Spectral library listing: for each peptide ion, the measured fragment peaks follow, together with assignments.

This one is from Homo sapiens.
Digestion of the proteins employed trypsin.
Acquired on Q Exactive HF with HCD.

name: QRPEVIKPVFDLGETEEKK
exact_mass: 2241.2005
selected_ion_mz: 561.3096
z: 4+
peakList:
  101.071: 91  # a1
  102.056: 174  # Imm-E
  110.072: 120
  120.081: 285  # Imm-F
  129.103: 456  # y1-H2O
  130.087: 106  # y1-NH3
  136.076: 497
  147.113: 204  # y1
  169.134: 138
  173.129: 294
  175.119: 118
  185.165: 999
  197.129: 156
  201.124: 287
  213.160: 519
  215.139: 158
  216.400: 95
  217.235: 138
  219.150: 127
  229.119: 215
  243.135: 98
  247.144: 128
  249.161: 166
  262.152: 204
  263.140: 88
  272.124: 272
  275.208: 88  # y2
  317.674: 91  # y5^2
  369.232: 170
  376.194: 115
  392.182: 244
  476.279: 123
  511.259: 95  # b4
  547.285: 298
  556.237: 91
  557.289: 110
  606.286: 224
  610.330: 148  # b5
  614.804: 211
  618.322: 646
  634.341: 170  # y5
  655.369: 528  # b11^2
  662.360: 171
  670.317: 86
  679.317: 242
  696.358: 88  # y12^2
  696.857: 120  # y12^2 M+1
  705.352: 213
  723.415: 218  # b6
  727.353: 77
  731.402: 215
  735.863: 810
  737.459: 599
  777.416: 84
  785.393: 183
  820.405: 285  # y7
  822.400: 102
  842.412: 247
  851.521: 139
  876.484: 106
  894.473: 212
  908.507: 168
  923.443: 309
  1009.508: 135
Reliability: secure, 99%

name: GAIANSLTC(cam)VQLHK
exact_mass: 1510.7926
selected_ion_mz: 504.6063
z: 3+
peakList:
  101.071: 511  # a2
  110.072: 309  # Imm-H
  120.081: 732
  129.066: 232  # b2
  129.102: 440  # y1-H2O
  130.087: 183  # y1-NH3
  136.076: 486
  147.113: 362  # y1
  157.097: 151
  157.134: 279
  167.056: 300
  173.129: 642
  175.119: 424
  183.113: 408
  185.129: 147
  186.089: 143
  201.124: 548
  216.098: 474
  217.579: 211
  230.129: 208
  231.113: 352
  235.122: 168
  242.150: 246  # b3
  248.138: 175
  251.102: 237
  255.109: 145
  270.145: 240
  284.172: 230  # y2
  288.203: 176
  299.063: 433
  301.059: 204
  315.165: 151
  357.180: 259
  360.207: 263
  360.710: 676
  395.221: 330
  404.224: 164
  405.706: 553
  416.038: 259
  417.033: 156
  418.996: 194
  445.254: 153
  498.928: 234  # prec-NH3^3
  499.262: 320  # prec-NH3^3 M+1
  509.275: 246
  510.275: 332
  543.283: 183  # y9^2
  569.793: 270
  576.294: 402
  622.360: 163
  623.361: 301
  624.378: 155  # y5
  635.831: 165  # y11^2
  636.337: 184  # y11^2 M+1
  713.349: 206
  719.409: 240
  720.414: 764
  784.413: 229  # y6
  806.444: 141
  807.444: 667
  810.405: 999
  885.462: 517  # y7
  894.476: 878
  998.555: 132  # y8
Reliability: secure, 99%

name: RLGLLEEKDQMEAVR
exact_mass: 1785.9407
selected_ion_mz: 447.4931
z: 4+
peakList:
  102.055: 47  # Imm-E
  104.053: 55  # Imm-M
  110.072: 39
  120.081: 60
  129.103: 118
  130.086: 27
  136.076: 36
  141.102: 29
  143.118: 31
  147.113: 67
  149.045: 33
  167.056: 129
  168.056: 30
  169.053: 53
  169.097: 29
  169.135: 43
  173.129: 25
  175.090: 24
  175.119: 89  # y1
  214.119: 59
  216.847: 85
  217.138: 21
  223.064: 63
  224.064: 24
  225.043: 35
  240.135: 21
  262.141: 26
  287.163: 26
  287.664: 33
  303.410: 24
  327.214: 58  # b3
  329.156: 22
  342.018: 21
  343.017: 83
  345.225: 85  # y3
  346.701: 23
  359.028: 290
  361.027: 999
  412.303: 84  # a4
  415.723: 22
  429.087: 48
  431.087: 154
  440.298: 191  # b4
  456.255: 21  # y4-H2O
  474.266: 72  # y4
  476.269: 42
  484.206: 23
  525.387: 29  # a5
  547.282: 24
  553.382: 47  # b5
  561.304: 67
  573.319: 77
  574.320: 78
  580.325: 26
  605.309: 26  # y5
  608.785: 33  # y10-H2O^2
  652.305: 39
  653.308: 40
  660.373: 38
  692.398: 25
  697.339: 27
  747.399: 25
  763.399: 29
  848.394: 39  # y7
Reliability: secure, 99%

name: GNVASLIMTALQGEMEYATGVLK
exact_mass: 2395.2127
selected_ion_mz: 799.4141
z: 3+
peakList:
  101.071: 270  # Imm-Q
  102.056: 117  # Imm-E
  104.053: 259  # Imm-M
  110.072: 163
  120.081: 639
  129.103: 353  # y1-H2O
  130.087: 175  # y1-NH3
  136.076: 414  # Imm-Y
  147.113: 333  # y1
  155.045: 180  # b2-NH3
  157.134: 184
  159.092: 251
  171.113: 117  # internal VA
  172.072: 999  # b2
  173.092: 132  # internal TA
  175.119: 185
  187.071: 138  # internal GE
  199.181: 245  # internal LI-CO
  201.123: 219  # internal SL
  213.158: 136  # internal VL
  217.135: 147
  227.102: 113
  227.175: 187  # internal LI
  233.096: 120  # internal MT
  242.148: 185  # internal LQ
  243.146: 126  # a3
  258.145: 123  # internal VAS
  260.196: 343  # y2
  261.091: 177  # internal EM
  271.140: 583  # b3
  297.153: 115
  303.418: 399
  304.134: 115  # internal MTA
  342.176: 149  # b4
  416.288: 229  # y4
  417.219: 125  # internal IMTA
  453.248: 124
  507.256: 138
  514.296: 116  # a6
  517.334: 304  # y5
  521.299: 136
  524.283: 132  # b6-H2O
  525.270: 168  # b6-NH3
  542.296: 133  # b6
  588.372: 363  # y6
  638.350: 150  # b7-NH3
  721.935: 123
  728.934: 140
  730.925: 600
  744.974: 247
  746.967: 307
  751.432: 521  # y7
  880.484: 489  # y8
  940.494: 136  # b10-H2O
  1011.510: 488  # y9
  1018.568: 110
  1029.608: 165
  1140.558: 251  # y10
  1197.582: 801  # y11
  1199.568: 188
  1308.614: 108  # y12-NH3
  1309.608: 129  # y12-NH3 M+1
  1325.625: 290  # y12
  1439.731: 127
Reliability: secure, 99%

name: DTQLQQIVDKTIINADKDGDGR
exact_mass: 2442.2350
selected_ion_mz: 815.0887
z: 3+
peakList:
  101.072: 706  # Imm-Q
  104.053: 364
  119.082: 382
  120.081: 454
  129.103: 502
  133.044: 256
  136.076: 437
  155.081: 363
  175.119: 679  # y1
  199.072: 350  # b2-H2O
  201.124: 259
  217.081: 406  # b2
  217.115: 615
  217.138: 999
  232.141: 974  # y2
  242.114: 385
  242.150: 317
  262.086: 883
  262.117: 242
  286.121: 249
  302.117: 261
  303.392: 237
  303.430: 250
  327.130: 655  # b3-H2O
  345.140: 730  # b3
  355.068: 233
  389.249: 272
  393.126: 858
  404.187: 362  # y4
  458.226: 447  # b4
  503.295: 654
  616.374: 350
  647.313: 328  # y6
  660.281: 315
  717.425: 340
  759.384: 228  # y14^2
  773.369: 379
  774.363: 374
  782.366: 355
  782.874: 651
  808.899: 361
  809.414: 465  # prec-NH3^3
  826.388: 279
  831.476: 642
  832.460: 374  # b15-H2O^2
  865.457: 403  # y16^2
  920.969: 310  # y17-NH3^2
  929.484: 523  # y17^2
  947.415: 538  # y9
  960.509: 543
  985.010: 346  # y18-NH3^2
  993.512: 404  # y18^2
  994.020: 602  # y18^2 M+1
  1050.042: 376  # y19^2
  1050.561: 304
  1060.496: 595  # y10
  1120.539: 617
  1121.549: 684
  1207.561: 850
  1208.578: 872
  1274.621: 209  # y12
  1278.595: 353
  1279.614: 579
  1564.737: 243
Reliability: secure, 99%

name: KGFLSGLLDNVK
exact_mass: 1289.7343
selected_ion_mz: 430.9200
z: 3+
peakList:
  110.072: 30
  120.081: 167  # Imm-F
  129.103: 99  # y1-H2O
  130.086: 40  # y1-NH3
  143.118: 49
  147.113: 74  # y1
  149.046: 56
  150.046: 20
  166.061: 21
  167.056: 186
  168.056: 64
  169.053: 26
  175.119: 25
  177.103: 36
  186.124: 40  # b2
  199.181: 116
  201.124: 24
  217.135: 18
  225.044: 33
  227.176: 39
  229.119: 25
  230.078: 77
  233.165: 43
  235.119: 26
  246.182: 46  # y2
  258.150: 26  # b5-H2O^2
  294.672: 30  # y5^2
  303.089: 39
  329.147: 22  # internal DNV
  333.191: 36  # b3
  341.019: 24
  342.018: 70
  343.160: 99  # internal LDN
  344.975: 43
  359.029: 407
  360.029: 999
  360.224: 68  # y3
  361.027: 726
  413.077: 135
  414.233: 36  # y8-H2O^2
  415.038: 34
  426.752: 81
  442.228: 18  # internal LDNV
  446.278: 60  # b4
  459.234: 29
  475.252: 251  # y4
  475.779: 47
  477.249: 28
  515.299: 24  # b5-H2O
  554.309: 23
  562.333: 36  # a6
  572.323: 56  # b6-H2O
  588.337: 336  # y5
  590.331: 210  # b6
  616.371: 25
  675.422: 31  # a7
  701.407: 24
  703.415: 75  # b7
  715.435: 44
  758.448: 32  # y7
  788.403: 42
  852.499: 18
  935.473: 18
  949.547: 20
Reliability: secure, 99%